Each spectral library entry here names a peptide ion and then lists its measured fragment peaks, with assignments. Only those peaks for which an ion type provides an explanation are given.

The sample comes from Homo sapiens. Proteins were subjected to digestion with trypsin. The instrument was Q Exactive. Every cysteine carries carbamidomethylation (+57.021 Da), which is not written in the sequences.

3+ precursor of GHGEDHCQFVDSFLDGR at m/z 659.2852
mz[101.0716]=17 (Q immonium)
mz[102.0558]=12 (E immonium)
mz[110.0717]=38 (H immonium)
mz[120.0814]=24 (F immonium)
mz[133.0432]=42 (C(cam) immonium)
mz[167.0929]=29 (a2)
mz[175.1189]=20 (y1)
mz[195.0878]=80 (b2)
mz[232.1406]=100 (y2)
mz[317.1216]=19 (b6(2+))
mz[397.1386]=20 (b7(2+))
mz[439.1601]=15 (internal HGED)
mz[460.2497]=18 (y4)
mz[461.1689]=34 (b8(2+))
mz[534.7023]=20 (b9(2+))
mz[694.3540]=58 (y6)
mz[793.2641]=15 (b7)
mz[809.3779]=90 (y7)
mz[891.3844]=30 (y15(2+))
mz[908.4501]=36 (y8)
mz[1055.5154]=47 (y9)
mz[1183.5771]=19 (y10)
mz[1343.6049]=13 (y11)
Posterior probability: 99%

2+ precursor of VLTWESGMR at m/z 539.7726
mz[102.0555]=3 (E immonium)
mz[104.0533]=2 (M immonium)
mz[158.0924]=2 (y1-NH3)
mz[159.0918]=12 (W immonium)
mz[175.1190]=11 (y1)
mz[185.1650]=64 (a2)
mz[187.1443]=5 (internal LT-CO)
mz[213.1599]=30 (b2)
mz[215.1392]=5 (internal LT)
mz[217.0969]=2 (y4-NH3(2+))
mz[260.1395]=16 (internal TW-CO)
mz[270.1234]=4 (internal TW-H2O)
mz[288.1340]=14 (internal TW)
mz[296.1974]=2 (b3-H2O)
mz[314.2075]=6 (b3)
mz[363.1802]=6 (y3)
mz[374.6570]=3 (y6-NH3(2+))
mz[424.6906]=2 (y7-H2O(2+))
mz[433.1875]=2 (y4-NH3)
mz[450.2133]=29 (y4)
mz[481.2314]=5 (y8-H2O(2+))
mz[561.2471]=4 (y5-H2O)
mz[579.2559]=47 (y5)
mz[748.3135]=2 (y6-NH3)
mz[765.3352]=42 (y6)
mz[848.3715]=4 (y7-H2O)
mz[866.3836]=100 (y7)
mz[961.4587]=3 (y8-H2O)
mz[979.4672]=13 (y8)
Posterior probability: 99%

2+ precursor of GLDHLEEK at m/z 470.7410
mz[102.0557]=13 (E immonium)
mz[110.0718]=42 (H immonium)
mz[129.1026]=83 (y1-H2O)
mz[130.0866]=34 (y1-NH3)
mz[143.1181]=100 (a2)
mz[147.1129]=45 (y1)
mz[171.1132]=26 (b2)
mz[258.1451]=39 (a3)
mz[276.1564]=27 (y2)
mz[328.1745]=26 (y5(2+))
mz[366.1783]=23 (internal LDH)
mz[385.6873]=23 (y6(2+))
mz[387.1873]=16 (y3-H2O)
mz[395.2045]=20 (a4)
mz[423.1995]=16 (b4)
mz[495.2212]=23 (internal DHLE)
mz[518.2825]=21 (y4)
mz[536.2838]=12 (b5)
mz[655.3438]=19 (y5)
mz[665.3253]=20 (b6)
mz[770.3696]=49 (y6)
mz[794.3687]=17 (b7)
Posterior probability: 99%

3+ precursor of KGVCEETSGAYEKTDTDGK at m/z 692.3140
mz[101.1079]=6 (a1)
mz[102.0555]=8 (E immonium)
mz[129.1026]=100 (y1-H2O)
mz[130.0866]=11 (y1-NH3)
mz[133.0434]=7 (C(cam) immonium)
mz[136.0760]=62 (Y immonium)
mz[147.1130]=14 (y1)
mz[169.0974]=5 (b2-NH3)
mz[186.1240]=21 (b2)
mz[187.1077]=6 (y2-NH3)
mz[204.1346]=95 (y2)
mz[285.1924]=11 (b3)
mz[290.0811]=8 (internal CE)
mz[293.1136]=6 (internal YE)
mz[317.1280]=5 (internal GVC)
mz[319.1618]=8 (y3)
mz[382.6933]=6 (y7(2+))
mz[419.1224]=8 (internal CEE)
mz[420.2096]=22 (y4)
mz[438.2067]=5 (y8-H2O(2+))
mz[445.2236]=6 (b4)
mz[465.7046]=8 (b9-H2O(2+))
mz[528.7455]=15 (y9(2+))
mz[535.2360]=12 (y5)
mz[564.2664]=5 (y10(2+))
mz[574.2664]=7 (b5)
mz[592.7755]=6 (y11(2+))
mz[618.2751]=7 (y6-H2O)
mz[636.2853]=53 (y6)
mz[686.3121]=13 (prec-H2O(3+))
mz[703.3056]=12 (b6)
mz[746.3674]=5 (y7-H2O)
mz[764.3802]=39 (y7)
mz[786.3436]=5 (b7-H2O)
mz[804.3588]=10 (b7)
mz[828.3648]=12 (b15(2+))
mz[875.4133]=11 (y8-H2O)
mz[891.3937]=8 (b8)
mz[893.4243]=28 (y8)
mz[895.8738]=9 (y16(2+))
mz[927.3989]=8 (b17-H2O(2+))
mz[930.4042]=5 (b9-H2O)
mz[936.4031]=19 (b17(2+))
mz[945.4117]=4 (y17(2+))
mz[948.4105]=25 (b9)
mz[964.9152]=5 (b18(2+))
mz[973.9186]=11 (y18(2+))
mz[974.4213]=15 (y18(2+) iso1)
mz[991.4536]=4 (a10)
mz[1001.4385]=7 (b10-H2O)
mz[1019.4487]=49 (b10)
mz[1056.4868]=25 (y9)
mz[1182.5101]=18 (b11)
mz[1184.5463]=11 (y11)
mz[1271.5737]=8 (y12)
mz[1311.5522]=22 (b12)
mz[1372.6256]=5 (y13)
Posterior probability: 99%